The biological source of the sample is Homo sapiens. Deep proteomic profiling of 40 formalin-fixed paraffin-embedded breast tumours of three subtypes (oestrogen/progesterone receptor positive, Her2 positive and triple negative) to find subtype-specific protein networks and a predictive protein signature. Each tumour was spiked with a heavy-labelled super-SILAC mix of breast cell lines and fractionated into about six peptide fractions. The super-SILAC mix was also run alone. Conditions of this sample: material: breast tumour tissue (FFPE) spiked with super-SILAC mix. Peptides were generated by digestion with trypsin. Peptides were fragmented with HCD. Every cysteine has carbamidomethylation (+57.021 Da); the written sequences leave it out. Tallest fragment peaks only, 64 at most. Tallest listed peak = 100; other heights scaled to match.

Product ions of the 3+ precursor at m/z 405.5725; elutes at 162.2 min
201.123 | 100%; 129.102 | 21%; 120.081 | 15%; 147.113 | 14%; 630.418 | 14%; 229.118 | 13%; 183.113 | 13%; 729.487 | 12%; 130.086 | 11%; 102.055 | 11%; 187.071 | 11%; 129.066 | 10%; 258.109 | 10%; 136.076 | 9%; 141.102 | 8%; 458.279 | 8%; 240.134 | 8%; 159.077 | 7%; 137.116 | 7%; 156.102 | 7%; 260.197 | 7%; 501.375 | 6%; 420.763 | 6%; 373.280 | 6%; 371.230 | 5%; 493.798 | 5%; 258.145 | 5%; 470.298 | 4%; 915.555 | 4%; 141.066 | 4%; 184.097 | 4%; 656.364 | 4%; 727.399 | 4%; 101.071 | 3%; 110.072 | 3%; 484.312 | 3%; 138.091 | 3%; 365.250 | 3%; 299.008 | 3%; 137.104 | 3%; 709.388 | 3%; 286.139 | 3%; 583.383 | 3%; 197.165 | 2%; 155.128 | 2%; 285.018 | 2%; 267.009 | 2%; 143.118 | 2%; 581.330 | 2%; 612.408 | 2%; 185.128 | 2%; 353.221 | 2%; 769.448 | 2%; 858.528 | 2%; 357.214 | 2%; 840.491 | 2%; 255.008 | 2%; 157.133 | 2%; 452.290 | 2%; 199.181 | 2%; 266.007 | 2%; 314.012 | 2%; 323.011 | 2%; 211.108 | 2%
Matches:
- DLAGEVEKLLK (prob. 0.99)
Modifications: none; Formula: C54H95N13O18; Error: +3.2 ppm; Organism: Homo sapiens; Observed mass: 1213.696 Da; Order not fixed by the main ion series: D1-L2
Peak identities: AG-CO internal 101.071 | imm. E 102.055 | AG internal 129.066 | y1-H2O 129.102 | y1-NH3 130.086 | y1 147.113 | LA-CO internal 157.133 | GE-CO internal 159.077 | LA internal 185.128 | GE internal 187.071 | a2 201.123 | b2-H2O 211.108 | b2 229.118 | EK-H2O internal 240.134 | AGE internal 258.109 | EK internal 258.145 | y2 260.197 | GEV internal 286.139 | EKL-H2O internal 353.221 | VEK internal 357.214 | y6++ 365.250 | EKL internal 371.230 | y3 373.280 | y7-H2O++ 420.763 | y8++ 458.279 | VEKL internal 470.298 | EKLL internal 484.312 | y9++ 493.798 | y4 501.375 | y5-H2O 612.408 | y5 630.418 | y6 729.487 | y7 858.528 | y8 915.555